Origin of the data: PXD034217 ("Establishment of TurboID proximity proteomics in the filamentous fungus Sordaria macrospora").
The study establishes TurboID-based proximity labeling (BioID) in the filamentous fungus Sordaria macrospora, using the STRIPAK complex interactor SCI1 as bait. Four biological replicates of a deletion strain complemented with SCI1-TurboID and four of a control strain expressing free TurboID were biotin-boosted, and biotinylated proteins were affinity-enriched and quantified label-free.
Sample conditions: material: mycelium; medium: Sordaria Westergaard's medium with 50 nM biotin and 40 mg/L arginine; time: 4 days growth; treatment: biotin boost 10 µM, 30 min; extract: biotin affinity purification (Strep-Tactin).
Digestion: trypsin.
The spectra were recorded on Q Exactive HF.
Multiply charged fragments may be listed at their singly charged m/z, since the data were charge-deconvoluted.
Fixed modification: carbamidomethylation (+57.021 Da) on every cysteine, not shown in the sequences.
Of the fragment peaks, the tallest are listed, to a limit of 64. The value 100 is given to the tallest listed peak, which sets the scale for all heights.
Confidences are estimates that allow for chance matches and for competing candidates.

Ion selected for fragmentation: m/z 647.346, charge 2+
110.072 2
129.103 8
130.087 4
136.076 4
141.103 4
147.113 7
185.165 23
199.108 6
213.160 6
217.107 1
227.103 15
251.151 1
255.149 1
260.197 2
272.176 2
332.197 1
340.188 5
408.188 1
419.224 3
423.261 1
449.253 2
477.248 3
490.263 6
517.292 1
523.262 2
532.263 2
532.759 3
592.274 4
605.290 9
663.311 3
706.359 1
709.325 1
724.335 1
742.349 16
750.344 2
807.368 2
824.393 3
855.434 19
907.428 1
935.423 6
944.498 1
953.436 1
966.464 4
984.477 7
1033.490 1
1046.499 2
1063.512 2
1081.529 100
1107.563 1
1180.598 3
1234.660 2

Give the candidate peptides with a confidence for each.
IVPELHDASGQK (very high, 99%)

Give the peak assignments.
- H immonium, 110.07
- y(1)-H2O+, 129.10
- y(1)-NH3+, 130.09
- y(1)+, 147.11
- a(2)+, 185.17
- internal-PE-CO, 199.11
- b(2)+, 213.16
- internal-PE, 227.10
- internal-LH, 251.15
- y(3)+, 332.20
- internal-PEL, 340.19
- y(4)+, 419.22
- internal-PELH, 477.25
- y(5)+, 490.26
- y(10)-H2O++, 532.26
- y(10)-NH3++, 532.76
- internal-PELHD, 592.27
- y(6)+, 605.29
- internal-PELHDA, 663.31
- y(7)-H2O+, 724.34
- y(7)+, 742.35
- y(8)+, 855.43
- y(9)-H2O+, 966.46
- y(9)+, 984.48
- y(10)-H2O+, 1063.51
- y(10)+, 1081.53
- y(11)+, 1180.60

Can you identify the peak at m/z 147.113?
Assignment for m/z 147.113: y(1)+, i.e. the last residue (K), charge 1+.

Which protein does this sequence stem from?
Pyruvate carboxylase (SMACR_05967, A0A8S8ZUM7), residues 492 to 503.

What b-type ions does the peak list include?
b2.

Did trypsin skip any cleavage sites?
No missed cleavages.